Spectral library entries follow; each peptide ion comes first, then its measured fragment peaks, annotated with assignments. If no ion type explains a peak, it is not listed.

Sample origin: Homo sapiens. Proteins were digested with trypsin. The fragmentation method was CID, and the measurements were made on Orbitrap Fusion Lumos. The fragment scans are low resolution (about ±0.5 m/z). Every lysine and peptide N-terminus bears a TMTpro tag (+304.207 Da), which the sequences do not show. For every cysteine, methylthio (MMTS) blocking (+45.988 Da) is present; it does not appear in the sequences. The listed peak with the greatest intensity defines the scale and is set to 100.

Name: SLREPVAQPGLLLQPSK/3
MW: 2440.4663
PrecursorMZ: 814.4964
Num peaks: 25
451.31 5 y1
538.34 5 y2
593.28 4 b8²⁺
628.98 4 y9²⁺
635.41 61 y3
636.35 10 y3 M+1
670.56 3 b10²⁺
727.05 15 b11²⁺
745.48 4 y4-H2O
746.48 10 y4-NH3
747.44 2 y4-NH3 M+1
763.41 9 y4
783.47 18 b12²⁺
840.20 32 b13²⁺
876.56 7 y5
877.59 2 y5 M+1
904.24 100 b14²⁺
989.63 3 y6
1185.67 9 b8
1186.66 3 b8 M+1
1256.77 3 y9
1452.85 2 b11
1565.90 1 b12
1678.98 2 b13
1679.96 1 b13 M+1
Estimated probability: 99%

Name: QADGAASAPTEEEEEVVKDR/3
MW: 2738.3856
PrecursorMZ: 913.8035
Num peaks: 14
433.19 23 b1
619.40 56 b3
620.29 26 b3 M+1
676.30 15 b4
747.46 24 b5
818.51 21 b6
821.55 19 y4
882.78 59 y12²⁺
958.54 18 b8-H2O
976.45 24 b8
1061.38 100 y17²⁺
1118.86 18 y18²⁺
1154.25 28 y19²⁺
1283.63 54 b19²⁺
Estimated probability: 99%